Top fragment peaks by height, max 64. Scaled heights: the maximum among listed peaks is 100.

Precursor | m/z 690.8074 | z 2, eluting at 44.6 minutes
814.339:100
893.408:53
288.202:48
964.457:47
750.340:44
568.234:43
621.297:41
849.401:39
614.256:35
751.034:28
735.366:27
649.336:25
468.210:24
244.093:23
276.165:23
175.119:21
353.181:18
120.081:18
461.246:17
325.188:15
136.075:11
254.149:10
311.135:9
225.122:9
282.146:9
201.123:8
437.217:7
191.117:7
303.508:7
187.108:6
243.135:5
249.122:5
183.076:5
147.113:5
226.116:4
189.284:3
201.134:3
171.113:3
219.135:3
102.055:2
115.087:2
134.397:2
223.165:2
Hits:
  [-17.0265]-QLGADVEFM[+15.9949]DTR - high, 99%
Modified residues: cyclisation to pyroglutamate on the N-terminus and oxidation on M9; Chemical formula: C58H89N15O22S; Bond coverage: 7 of 11; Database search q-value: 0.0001; Source protein: ACT domain-containing protein (CHLRE_18g749447v5, A0A2K3CNJ5); Location: 231-242; Organism: Chlamydomonas reinhardtii; Measured neutral mass: 1379.600 Da
Assignments:
102.055 → immonium E
120.081 → immonium F
175.119 → y1
225.122 → b2
244.093 → int. GAD
254.149 → a3
276.165 → y2
282.146 → b3
325.188 → a4
353.181 → b4
468.210 → b5
621.297 → y5-CH4SO
750.340 → y6-CH4SO
814.339 → y6

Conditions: This sample is of Chlamydomonas reinhardtii origin. Cleavage enzyme: trypsin. MS/MS acquired on Q Exactive HF.